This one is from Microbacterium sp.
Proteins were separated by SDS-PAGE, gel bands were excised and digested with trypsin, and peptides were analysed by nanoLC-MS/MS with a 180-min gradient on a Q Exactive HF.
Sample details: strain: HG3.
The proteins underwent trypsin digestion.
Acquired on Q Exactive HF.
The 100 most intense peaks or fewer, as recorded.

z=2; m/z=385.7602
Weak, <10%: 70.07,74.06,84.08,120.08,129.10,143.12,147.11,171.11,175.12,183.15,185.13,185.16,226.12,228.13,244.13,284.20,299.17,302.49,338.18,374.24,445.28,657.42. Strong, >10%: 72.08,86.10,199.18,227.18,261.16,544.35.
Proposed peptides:
- ILVANLK (80%)
- ILVALNK (15%)
The peaks leave doubt about the order of one residue pair.
Neutral mass: 769.506 Da
Assignments (top candidate): 86.10: Imm-L/I, 199.18: a2, 544.35: y5, 227.18: b2, 72.08: Imm-V, 129.10: y1-H2O, 445.28: y4, 374.24: y3, 171.11: int. VA, 147.11: y1, 84.08: Imm-K-NH3, 228.13: int. NL, 284.20: int. LVA, 299.17: int. ANL, 143.12: int. VA-CO, 657.42: y6